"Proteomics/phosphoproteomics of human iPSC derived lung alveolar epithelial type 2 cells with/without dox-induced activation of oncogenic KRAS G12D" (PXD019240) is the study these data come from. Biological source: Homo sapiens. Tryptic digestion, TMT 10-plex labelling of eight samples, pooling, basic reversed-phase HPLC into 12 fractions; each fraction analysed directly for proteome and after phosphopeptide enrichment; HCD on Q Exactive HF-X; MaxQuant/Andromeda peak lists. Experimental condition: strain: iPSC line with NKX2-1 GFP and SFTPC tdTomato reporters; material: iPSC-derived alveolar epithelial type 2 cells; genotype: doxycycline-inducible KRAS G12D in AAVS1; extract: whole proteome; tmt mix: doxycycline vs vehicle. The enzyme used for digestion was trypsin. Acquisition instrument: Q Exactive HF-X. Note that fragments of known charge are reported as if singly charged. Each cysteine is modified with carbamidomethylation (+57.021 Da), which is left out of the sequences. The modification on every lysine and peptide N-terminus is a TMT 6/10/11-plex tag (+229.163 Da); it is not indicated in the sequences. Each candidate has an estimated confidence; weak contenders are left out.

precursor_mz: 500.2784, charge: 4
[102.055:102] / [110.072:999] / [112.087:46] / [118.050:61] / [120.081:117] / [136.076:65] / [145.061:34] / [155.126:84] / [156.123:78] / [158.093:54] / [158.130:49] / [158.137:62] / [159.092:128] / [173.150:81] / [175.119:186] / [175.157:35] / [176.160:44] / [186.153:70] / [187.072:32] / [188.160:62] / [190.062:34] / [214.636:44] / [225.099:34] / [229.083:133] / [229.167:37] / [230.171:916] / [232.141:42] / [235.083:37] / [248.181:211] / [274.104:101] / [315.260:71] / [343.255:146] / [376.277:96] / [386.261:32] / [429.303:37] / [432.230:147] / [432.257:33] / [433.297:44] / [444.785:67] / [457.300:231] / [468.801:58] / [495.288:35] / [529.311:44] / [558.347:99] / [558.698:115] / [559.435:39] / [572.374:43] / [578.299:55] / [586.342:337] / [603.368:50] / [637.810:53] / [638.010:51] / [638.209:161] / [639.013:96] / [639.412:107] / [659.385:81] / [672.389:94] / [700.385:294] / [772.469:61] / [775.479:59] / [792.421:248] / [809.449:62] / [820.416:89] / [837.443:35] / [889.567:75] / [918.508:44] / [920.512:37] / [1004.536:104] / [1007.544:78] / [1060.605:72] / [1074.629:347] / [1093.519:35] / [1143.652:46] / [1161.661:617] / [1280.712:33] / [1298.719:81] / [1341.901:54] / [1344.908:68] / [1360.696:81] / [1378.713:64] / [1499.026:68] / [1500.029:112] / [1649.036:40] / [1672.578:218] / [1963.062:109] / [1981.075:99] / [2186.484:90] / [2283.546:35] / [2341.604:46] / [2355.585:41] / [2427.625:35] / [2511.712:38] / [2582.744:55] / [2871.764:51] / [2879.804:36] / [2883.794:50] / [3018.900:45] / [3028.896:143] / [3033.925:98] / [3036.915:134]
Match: LNENHSGELWKGR (confident)
Modified residues: only the fixed ones; Precursor error: -0.2 ppm; Backbone bonds with an ion: 10 of 12; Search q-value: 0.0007; Protein: Scaffold protein ILK (ILK, Q13418); Organism: Homo sapiens; Precursor neutral mass: 1997.084 Da; Residues whose order the peaks leave open: G7-E8, W10-K11
Fragment ions: {"110.072": "immonium H", "230.171": "whole tag", "1161.661": "y8", "1074.629": "y7", "586.342": "b3", "700.385": "b4", "457.300": "b2", "175.119": "y1", "343.255": "b1", "159.092": "immonium W", "102.055": "immonium E", "274.104": "int(SGE)", "558.347": "a3", "672.389": "a4", "820.416": "b5-NH3", "1298.719": "y9", "315.260": "a1", "444.785": "y5(2+)", "809.449": "a5", "775.479": "y4", "158.093": "y1-NH3", "112.087": "immonium R-NH3", "1143.652": "y8-H2O", "572.374": "y3-NH3", "232.141": "y2", "429.303": "a2", "837.443": "b5", "1093.519": "b8-NH3", "1280.712": "y9-H2O"}